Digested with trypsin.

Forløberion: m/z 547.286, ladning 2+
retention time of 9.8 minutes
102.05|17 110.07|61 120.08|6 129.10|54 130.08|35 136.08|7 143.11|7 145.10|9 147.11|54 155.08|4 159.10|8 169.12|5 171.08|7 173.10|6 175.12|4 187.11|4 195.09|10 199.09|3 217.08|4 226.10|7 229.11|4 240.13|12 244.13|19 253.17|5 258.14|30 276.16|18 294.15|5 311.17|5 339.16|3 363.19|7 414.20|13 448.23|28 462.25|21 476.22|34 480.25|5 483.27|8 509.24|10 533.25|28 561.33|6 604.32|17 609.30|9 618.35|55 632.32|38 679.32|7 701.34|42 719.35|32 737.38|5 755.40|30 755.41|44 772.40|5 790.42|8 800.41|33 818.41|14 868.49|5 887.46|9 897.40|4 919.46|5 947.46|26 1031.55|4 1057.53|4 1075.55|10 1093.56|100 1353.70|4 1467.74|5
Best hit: (pyro)-QNIHGVSVEK (99%)
Modifications: cyclisation to pyroglutamate on the N-terminus | Backbone bonds with an ion: 8 of 9 | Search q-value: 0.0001 | Measured neutral mass: 1092.557 Da
Peak assignments:
147.11 → y1 +K
276.16 → y2 +E
462.25 → y4 +SV
561.33 → y5 +V
618.35 → y6 +G
755.41 → y7 +H
868.49 → y8 +I
339.16 → b3 +(pyro)-QNI
476.22 → b4 +H
533.25 → b5 +G
632.32 → b6 +V
719.35 → b7 +S
818.41 → b8 +V
947.46 → b9 +E
258.14 → y2-H2O
701.34 → b7-H2O
800.41 → b8-H2O
311.17 → a3
448.23 → a4
604.32 → a6
790.42 → a8
919.46 → a9
1093.56 → precursor
187.11 → int VS
244.13 → int GVS
102.05 → Imm-E
110.07 → Imm-H